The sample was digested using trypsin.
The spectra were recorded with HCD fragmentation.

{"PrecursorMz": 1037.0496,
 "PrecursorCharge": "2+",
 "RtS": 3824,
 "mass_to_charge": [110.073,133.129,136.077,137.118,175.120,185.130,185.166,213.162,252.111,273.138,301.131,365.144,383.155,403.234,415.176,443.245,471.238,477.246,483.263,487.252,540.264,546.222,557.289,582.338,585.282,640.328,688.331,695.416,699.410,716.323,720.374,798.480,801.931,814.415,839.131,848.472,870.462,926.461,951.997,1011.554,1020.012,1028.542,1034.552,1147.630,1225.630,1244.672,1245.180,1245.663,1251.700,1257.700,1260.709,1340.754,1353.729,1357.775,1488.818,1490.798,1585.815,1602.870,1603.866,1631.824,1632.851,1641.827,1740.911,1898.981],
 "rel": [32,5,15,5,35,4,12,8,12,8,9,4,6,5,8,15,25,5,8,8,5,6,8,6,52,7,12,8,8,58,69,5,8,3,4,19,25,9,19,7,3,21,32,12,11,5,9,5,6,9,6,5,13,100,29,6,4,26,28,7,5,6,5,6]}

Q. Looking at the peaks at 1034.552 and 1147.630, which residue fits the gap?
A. For a gap of 113.078, the match is leucine or isoleucine (L/I), with residue mass 113.084.

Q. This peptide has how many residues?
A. 17 residues long.

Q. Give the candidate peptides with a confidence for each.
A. AVYHNMPLIWKPGYLDR
P(correct): 0.99

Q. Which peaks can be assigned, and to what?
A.
  110.073 H immonium
  136.077 Y immonium
  175.120 y1
  252.111 int. HN
  273.138 int. YH-CO
  301.131 int. YH
  383.155 int. HNM
  403.234 y3
  415.176 int. YHN
  443.245 a4
  471.238 b4
  546.222 int. YHNM
  557.289 a5
  585.282 b5
  688.331 a6
  716.323 b6
  720.374 y6
  801.931 y13++
  848.472 y7
  870.462 y14++
  926.461 b8
  951.997 y15++
  1028.542 precursor-NH3++
  1034.552 y8
  1147.630 y9
  1225.630 b10
  1260.709 y10
  1340.754 y11-NH3
  1353.729 b11
  1357.775 y11
  1488.818 y12
  1585.815 y13-NH3
  1602.870 y13
  1603.866 y13 M+1
  1898.981 b16

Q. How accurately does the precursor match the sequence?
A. The calculated m/z comes out at 1037.0406, for an error of +8.7 ppm.